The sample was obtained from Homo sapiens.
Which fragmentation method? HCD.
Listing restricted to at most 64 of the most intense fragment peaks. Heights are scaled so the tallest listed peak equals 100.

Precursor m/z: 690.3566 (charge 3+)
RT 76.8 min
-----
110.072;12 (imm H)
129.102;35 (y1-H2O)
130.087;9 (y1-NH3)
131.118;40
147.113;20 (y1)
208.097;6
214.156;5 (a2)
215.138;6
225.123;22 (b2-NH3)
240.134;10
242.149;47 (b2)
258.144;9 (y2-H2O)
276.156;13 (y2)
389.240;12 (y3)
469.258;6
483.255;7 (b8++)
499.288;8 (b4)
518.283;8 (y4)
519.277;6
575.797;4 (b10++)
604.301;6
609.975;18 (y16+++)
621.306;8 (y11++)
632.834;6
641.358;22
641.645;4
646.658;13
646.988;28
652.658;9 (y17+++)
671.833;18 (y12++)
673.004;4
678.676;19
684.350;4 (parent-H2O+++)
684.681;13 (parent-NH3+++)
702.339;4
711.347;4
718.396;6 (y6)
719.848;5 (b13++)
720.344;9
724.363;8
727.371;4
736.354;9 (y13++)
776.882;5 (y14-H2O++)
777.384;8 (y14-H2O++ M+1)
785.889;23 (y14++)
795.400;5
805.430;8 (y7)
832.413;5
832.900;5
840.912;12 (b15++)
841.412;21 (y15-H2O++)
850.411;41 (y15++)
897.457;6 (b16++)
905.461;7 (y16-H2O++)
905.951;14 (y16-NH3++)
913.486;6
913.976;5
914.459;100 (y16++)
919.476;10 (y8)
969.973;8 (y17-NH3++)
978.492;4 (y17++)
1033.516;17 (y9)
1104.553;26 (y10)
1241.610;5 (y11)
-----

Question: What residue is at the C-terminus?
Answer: Lysine, i.e. K.

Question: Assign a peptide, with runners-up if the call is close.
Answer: LQKEVETHANNSSIELEK 0.99